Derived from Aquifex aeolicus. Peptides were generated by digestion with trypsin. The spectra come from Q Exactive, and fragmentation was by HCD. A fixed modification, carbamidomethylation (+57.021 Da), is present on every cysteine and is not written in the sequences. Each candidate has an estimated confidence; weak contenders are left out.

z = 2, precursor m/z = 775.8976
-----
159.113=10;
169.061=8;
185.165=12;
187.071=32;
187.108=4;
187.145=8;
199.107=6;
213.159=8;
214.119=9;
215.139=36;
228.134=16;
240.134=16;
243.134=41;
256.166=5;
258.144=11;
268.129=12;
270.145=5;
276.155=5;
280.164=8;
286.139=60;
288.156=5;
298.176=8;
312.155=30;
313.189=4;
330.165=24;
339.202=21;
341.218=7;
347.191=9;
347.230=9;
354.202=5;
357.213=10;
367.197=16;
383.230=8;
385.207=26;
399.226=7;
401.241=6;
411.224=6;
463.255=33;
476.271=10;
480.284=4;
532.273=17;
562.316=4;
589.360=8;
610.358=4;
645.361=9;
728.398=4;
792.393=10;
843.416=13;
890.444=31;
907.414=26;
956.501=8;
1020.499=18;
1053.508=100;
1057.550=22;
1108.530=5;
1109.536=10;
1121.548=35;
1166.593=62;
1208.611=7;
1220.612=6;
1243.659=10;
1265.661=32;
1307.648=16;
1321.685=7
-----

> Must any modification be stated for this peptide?
No.

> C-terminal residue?
The residue is lysine (K).

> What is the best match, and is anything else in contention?
* EGVVIYDGEIESLK (0.99)

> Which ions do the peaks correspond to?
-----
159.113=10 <?>;
169.061=8 <b2-H2O>;
185.165=12 <int VI-CO>;
187.071=32 <b2>;
187.108=4 <?>;
187.145=8 <?>;
199.107=6 <?>;
213.159=8 <int VI>;
214.119=9 <?>;
215.139=36 <?>;
228.134=16 <?>;
240.134=16 <?>;
243.134=41 <?>;
256.166=5 <int GVV>;
258.144=11 <a3>;
268.129=12 <b3-H2O>;
270.145=5 <?>;
276.155=5 <?>;
280.164=8 <?>;
286.139=60 <b3>;
288.156=5 <?>;
298.176=8 <?>;
312.155=30 <?>;
313.189=4 <?>;
330.165=24 <?>;
339.202=21 <?>;
341.218=7 <?>;
347.191=9 <?>;
347.230=9 <y3>;
354.202=5 <?>;
357.213=10 <a4>;
367.197=16 <b4-H2O>;
383.230=8 <?>;
385.207=26 <b4>;
399.226=7 <?>;
401.241=6 <?>;
411.224=6 <?>;
463.255=33 <?>;
476.271=10 <y4>;
480.284=4 <b5-H2O>;
532.273=17 <?>;
562.316=4 <?>;
589.360=8 <y5>;
610.358=4 <?>;
645.361=9 <?>;
728.398=4 <?>;
792.393=10 <?>;
843.416=13 <?>;
890.444=31 <y8>;
907.414=26 <?>;
956.501=8 <?>;
1020.499=18 <?>;
1053.508=100 <y9>;
1057.550=22 <?>;
1108.530=5 <?>;
1109.536=10 <?>;
1121.548=35 <?>;
1166.593=62 <y10>;
1208.611=7 <?>;
1220.612=6 <?>;
1243.659=10 <?>;
1265.661=32 <y11>;
1307.648=16 <?>;
1321.685=7 <?>
-----
Probably co-isolated: LESVTLDM[+15.9949]LGQAEK (2+, m/z 775.39): b2 243.13, y2 276.16, b3 330.17, y3 347.19, y5 532.27, y7 792.39, y8 907.41, y9 1020.50, y10 1121.55, y11 1220.61, y12 1307.65